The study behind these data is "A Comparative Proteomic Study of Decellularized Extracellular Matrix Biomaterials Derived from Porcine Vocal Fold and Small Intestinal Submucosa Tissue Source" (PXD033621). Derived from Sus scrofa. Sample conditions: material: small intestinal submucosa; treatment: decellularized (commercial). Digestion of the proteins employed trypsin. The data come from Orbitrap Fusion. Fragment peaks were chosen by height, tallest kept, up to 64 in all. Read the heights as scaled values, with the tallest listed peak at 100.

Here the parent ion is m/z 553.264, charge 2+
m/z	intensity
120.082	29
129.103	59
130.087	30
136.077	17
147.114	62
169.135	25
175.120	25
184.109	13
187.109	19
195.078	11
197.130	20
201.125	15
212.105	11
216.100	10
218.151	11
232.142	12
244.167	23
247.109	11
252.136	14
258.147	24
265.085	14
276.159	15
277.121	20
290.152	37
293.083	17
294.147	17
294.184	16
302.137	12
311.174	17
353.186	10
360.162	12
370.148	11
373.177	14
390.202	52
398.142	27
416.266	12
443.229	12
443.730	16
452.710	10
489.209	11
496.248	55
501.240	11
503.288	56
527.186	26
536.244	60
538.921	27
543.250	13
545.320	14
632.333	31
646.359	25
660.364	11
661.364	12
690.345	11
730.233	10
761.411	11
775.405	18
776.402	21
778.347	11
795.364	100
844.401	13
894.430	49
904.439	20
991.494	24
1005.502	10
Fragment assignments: 147.114 -> y1 +K, 276.159 -> y2 +E, 390.202 -> y3 +N, 503.288 -> y4 +L, 632.333 -> y5 +E, 795.364 -> y6 +M(+31.99), 894.430 -> y7 +V, 991.494 -> y8 +P, 496.248 -> y8^2+, 212.105 -> b2 +NP, 311.174 -> b3 +V, 129.103 -> y1-18, 130.087 -> y1-17, 258.147 -> y2-18, 373.177 -> y3-17, 195.078 -> b2-17, 294.147 -> b3-17, 184.109 -> a2, 169.135 -> internal-PV-28, 197.130 -> internal-PV, 293.083 -> internal-M(+31.99)E, 360.162 -> internal-PVM(+31.99), 489.209 -> internal-PVM(+31.99)E
Match: NPVM(+31.99)ELNEK [very likely, 90%]
PTMs: dioxidation on M4; Molecular formula: C45H76N12O18S; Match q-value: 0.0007; Order not shown by the fragments: none